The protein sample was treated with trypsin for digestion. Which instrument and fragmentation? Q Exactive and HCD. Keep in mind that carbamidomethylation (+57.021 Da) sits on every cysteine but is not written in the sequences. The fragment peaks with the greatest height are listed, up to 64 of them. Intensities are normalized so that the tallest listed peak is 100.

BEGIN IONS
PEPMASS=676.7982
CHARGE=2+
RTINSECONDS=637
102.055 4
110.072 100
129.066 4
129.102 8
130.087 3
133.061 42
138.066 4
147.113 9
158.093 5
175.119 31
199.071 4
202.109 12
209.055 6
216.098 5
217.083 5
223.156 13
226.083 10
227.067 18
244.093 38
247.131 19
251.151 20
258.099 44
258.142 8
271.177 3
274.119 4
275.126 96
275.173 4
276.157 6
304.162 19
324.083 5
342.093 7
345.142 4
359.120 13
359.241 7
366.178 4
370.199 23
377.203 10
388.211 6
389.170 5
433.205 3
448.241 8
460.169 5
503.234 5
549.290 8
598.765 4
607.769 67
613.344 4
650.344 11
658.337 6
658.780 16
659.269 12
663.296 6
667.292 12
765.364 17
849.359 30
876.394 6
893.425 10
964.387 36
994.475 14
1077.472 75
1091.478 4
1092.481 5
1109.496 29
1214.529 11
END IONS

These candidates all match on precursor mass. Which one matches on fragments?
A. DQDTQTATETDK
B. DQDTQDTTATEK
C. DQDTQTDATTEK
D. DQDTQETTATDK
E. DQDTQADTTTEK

B (DQDTQDTTATEK).

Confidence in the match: secure, 99%
Peaks accounted for:
m/z 147.113: y1 +K
m/z 276.157: y2 +E
m/z 377.203: y3 +T
m/z 448.241: y4 +A
m/z 549.290: y5 +T
m/z 650.344: y6 +T
m/z 765.364: y7 +D
m/z 893.425: y8 +Q
m/z 994.475: y9 +T
m/z 1109.496: y10 +D
m/z 244.093: b2 +DQ
m/z 359.120: b3 +D
m/z 460.169: b4 +T
m/z 129.102: y1-H2O
m/z 130.087: y1-NH3
m/z 258.142: y2-H2O
m/z 876.394: y8-NH3
m/z 1091.478: y10-H2O
m/z 1092.481: y10-NH3
m/z 226.083: b2-H2O
m/z 227.067: b2-NH3
m/z 342.093: b3-NH3
m/z 216.098: a2
m/z 345.142: internal QDT
m/z 389.170: internal DTTA
m/z 102.055: immonium E